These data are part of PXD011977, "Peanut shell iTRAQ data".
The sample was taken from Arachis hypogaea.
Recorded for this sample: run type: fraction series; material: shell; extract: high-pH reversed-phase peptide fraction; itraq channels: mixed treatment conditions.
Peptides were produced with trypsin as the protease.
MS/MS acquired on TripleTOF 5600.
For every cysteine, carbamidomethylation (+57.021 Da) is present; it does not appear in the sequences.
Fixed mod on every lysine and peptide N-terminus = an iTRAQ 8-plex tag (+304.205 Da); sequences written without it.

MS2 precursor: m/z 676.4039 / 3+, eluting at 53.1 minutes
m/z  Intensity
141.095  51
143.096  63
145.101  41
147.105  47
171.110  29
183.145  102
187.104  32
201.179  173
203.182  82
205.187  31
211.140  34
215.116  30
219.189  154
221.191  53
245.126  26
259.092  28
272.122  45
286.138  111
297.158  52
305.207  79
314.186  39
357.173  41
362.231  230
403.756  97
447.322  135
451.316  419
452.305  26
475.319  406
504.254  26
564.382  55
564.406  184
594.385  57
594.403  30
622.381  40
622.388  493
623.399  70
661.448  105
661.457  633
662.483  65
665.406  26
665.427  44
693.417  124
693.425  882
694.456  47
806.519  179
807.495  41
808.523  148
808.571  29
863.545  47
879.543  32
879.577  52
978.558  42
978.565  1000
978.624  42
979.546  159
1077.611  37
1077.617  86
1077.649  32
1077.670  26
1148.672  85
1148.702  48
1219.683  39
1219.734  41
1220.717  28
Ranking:
- GIFAIGDVAAFPLK - 99%
Chemical formula: C83[13C]14H155N21[15N]2O23 | Theoretical neutral mass: 2026.2077 Da | Matched intensity: 55% | Cleavages seen: 13 of 13 | Measured neutral mass: 2026.190 Da
Peak labels: 286.138 = internal-IGD, 362.231 = b1, 447.322 = a2, 451.316 = y1, 475.319 = b2, 564.406 = y2, 594.385 = a3, 622.388 = b3, 661.457 = y3, 665.427 = a4, 693.425 = b4, 806.519 = b5, 808.523 = y4, 863.545 = b6, 879.577 = y5, 978.558 = b7, 1077.617 = b8, 1148.672 = b9, 1219.683 = b10